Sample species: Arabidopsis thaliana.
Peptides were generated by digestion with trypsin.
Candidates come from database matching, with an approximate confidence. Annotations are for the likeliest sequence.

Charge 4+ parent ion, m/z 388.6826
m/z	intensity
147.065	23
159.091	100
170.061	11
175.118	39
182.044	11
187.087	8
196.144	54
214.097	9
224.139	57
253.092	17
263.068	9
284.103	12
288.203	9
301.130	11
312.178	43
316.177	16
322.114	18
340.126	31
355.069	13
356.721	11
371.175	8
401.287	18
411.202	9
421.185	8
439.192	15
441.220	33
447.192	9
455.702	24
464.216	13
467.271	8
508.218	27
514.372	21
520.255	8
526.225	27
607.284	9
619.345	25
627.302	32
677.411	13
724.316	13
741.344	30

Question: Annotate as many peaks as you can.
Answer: 159.09 imm(W), 175.12 y1, 253.09 DH internal, 301.13 WN internal, 312.18 y2, 322.11 b3-H2O, 340.13 b3, 371.18 y5²⁺, 411.20 a4, 421.19 b4-H2O, 439.19 b4, 441.22 y3, 455.70 y6-NH3²⁺, 464.22 y6²⁺, 508.22 b5-H2O, 526.23 b5, 607.28 b6-H2O, 627.30 y4, 724.32 y5-NH3, 741.34 y5

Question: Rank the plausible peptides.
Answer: SDHVSVWNWEHR, probability 99%

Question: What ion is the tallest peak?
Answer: At m/z 159.091 the ion is imm(W), which denotes the immonium ion of tryptophan.

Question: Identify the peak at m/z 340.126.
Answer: At m/z 340.126 the ion is b3, which denotes the first 3 residues (SDH), charge 1+.